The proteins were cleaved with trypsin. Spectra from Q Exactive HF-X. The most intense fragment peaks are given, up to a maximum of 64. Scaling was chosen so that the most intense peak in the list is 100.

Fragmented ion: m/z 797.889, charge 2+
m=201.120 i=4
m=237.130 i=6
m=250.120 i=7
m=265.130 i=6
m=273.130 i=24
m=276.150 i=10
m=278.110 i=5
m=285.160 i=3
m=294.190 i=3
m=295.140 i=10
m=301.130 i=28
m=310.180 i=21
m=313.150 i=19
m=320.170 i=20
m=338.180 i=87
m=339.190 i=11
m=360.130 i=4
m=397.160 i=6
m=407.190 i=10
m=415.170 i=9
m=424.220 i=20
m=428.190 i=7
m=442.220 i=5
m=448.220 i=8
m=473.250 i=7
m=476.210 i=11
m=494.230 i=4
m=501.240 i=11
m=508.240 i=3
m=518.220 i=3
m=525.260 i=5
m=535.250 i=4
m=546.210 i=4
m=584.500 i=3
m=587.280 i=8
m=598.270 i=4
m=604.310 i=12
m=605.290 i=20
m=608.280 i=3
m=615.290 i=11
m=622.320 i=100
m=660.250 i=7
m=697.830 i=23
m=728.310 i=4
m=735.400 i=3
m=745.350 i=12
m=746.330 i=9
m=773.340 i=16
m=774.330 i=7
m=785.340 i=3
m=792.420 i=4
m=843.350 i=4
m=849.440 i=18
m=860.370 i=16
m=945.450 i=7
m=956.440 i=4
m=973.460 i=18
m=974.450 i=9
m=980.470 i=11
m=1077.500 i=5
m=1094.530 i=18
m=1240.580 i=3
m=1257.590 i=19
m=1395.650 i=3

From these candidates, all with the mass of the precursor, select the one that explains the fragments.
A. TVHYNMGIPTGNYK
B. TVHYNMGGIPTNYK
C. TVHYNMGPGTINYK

B - TVHYNMGGIPTNYK. b and y ions with a match: 13 for A, 18 for B and 13 for C.

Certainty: confident, 99%
Labelled peaks: 310.180 y2, 424.220 y3, 525.260 y4, 622.320 y5, 735.400 y6, 792.420 y7, 849.440 y8, 980.470 y9, 1094.530 y10, 1257.590 y11, 697.830 y12++, 201.120 b2, 338.180 b3, 501.240 b4, 615.290 b5, 746.330 b6, 860.370 b8, 973.460 b9, 407.190 y3-NH3, 508.240 y4-NH3, 604.310 y5-H2O, 605.290 y5-NH3, 1077.500 y10-NH3, 1240.580 y11-NH3, 320.170 b3-H2O, 598.270 b5-NH3, 728.310 b6-H2O, 785.340 b7-H2O, 843.350 b8-NH3, 956.440 b9-NH3, 473.250 a4, 295.140 internal PTN-H2O, 301.130 internal HY, 313.150 internal PTN, 360.130 internal NMGG, 415.170 internal HYN, 476.210 internal PTNY, 546.210 internal HYNM